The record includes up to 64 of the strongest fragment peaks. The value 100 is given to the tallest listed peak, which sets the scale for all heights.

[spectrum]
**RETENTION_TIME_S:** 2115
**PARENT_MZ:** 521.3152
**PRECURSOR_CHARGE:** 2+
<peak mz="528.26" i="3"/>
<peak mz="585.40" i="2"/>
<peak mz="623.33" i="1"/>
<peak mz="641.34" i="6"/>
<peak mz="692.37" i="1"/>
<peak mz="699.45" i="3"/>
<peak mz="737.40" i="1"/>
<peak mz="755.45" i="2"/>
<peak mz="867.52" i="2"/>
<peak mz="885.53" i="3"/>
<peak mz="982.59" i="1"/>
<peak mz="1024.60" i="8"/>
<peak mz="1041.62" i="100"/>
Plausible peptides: {"RWNALLLR": "90%"}
Mods: none | Chemical formula: C48H80N16O10 | Precursor mass error: -8.1 ppm | Explained intensity: 91% | Bond coverage: 6 of 7 | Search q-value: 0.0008 | Source protein: Chymotrypsin-C (CTRC, Q99895) | Residues: 112-119 | Measured neutral mass: 1040.616 Da
Fragment matches: 528.26 is b4 | 585.40 is y5 | 623.33 is b5-H2O | 641.34 is b5 | 699.45 is y6 | 737.40 is b6-NH3 | 867.52 is b7 | 885.53 is y7 | 1041.62 is p

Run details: Enzyme used for proteolysis: trypsin.